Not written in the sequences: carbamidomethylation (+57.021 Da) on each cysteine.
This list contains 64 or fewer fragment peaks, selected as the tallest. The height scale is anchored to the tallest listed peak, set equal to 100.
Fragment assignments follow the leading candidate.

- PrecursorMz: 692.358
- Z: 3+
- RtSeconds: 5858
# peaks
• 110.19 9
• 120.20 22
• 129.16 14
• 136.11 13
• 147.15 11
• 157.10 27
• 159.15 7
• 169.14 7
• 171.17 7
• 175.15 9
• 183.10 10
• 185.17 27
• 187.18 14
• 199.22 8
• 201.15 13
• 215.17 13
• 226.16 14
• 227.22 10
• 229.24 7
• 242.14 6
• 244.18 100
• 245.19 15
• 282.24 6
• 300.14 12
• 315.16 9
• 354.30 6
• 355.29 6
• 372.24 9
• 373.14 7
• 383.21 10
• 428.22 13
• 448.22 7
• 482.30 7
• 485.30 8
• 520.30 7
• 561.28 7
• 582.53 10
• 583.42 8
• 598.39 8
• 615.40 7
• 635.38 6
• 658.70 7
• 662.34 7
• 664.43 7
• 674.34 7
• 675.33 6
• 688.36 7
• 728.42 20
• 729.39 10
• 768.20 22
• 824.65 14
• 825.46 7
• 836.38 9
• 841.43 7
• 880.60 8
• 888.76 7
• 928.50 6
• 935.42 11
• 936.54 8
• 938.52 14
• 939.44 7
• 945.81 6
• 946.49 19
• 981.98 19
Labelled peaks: 244.18 y2, 185.17 b2, 157.10 a2, 768.20 y14 2+, 728.42 y6, 981.98 y18 2+, 824.65 y15 2+, 226.16 y2-H2O, 129.16 y1-H2O, 428.22 b4, 300.14 b3, 935.42 b9, 147.15 y1, 729.39 y6 isotope, 582.53 b11 2+, 836.38 b8, 598.39 y5-NH3, 936.54 b9 isotope, 674.34 b13 2+, 888.76 y16 2+, 615.40 y5, 841.43 y7, 282.24 b3-H2O
Candidate peptides:
1. IADQISDAVLDAILQQDPK + a sodium ion in place of a proton (+21.982 Da) (site open)	85%
2. anything else	15%

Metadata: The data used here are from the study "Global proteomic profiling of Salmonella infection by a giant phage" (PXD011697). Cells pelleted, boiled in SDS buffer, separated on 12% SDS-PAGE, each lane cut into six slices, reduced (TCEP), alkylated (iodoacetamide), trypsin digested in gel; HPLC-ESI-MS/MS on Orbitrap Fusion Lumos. The sample: organism: Salmonella enterica serovar Typhimurium; material: cells; medium: M9CA medium with glucose. Proteins were digested with trypsin. Measured on Orbitrap Fusion Lumos. Fragments were measured at unit resolution, so match them within 0.5 m/z.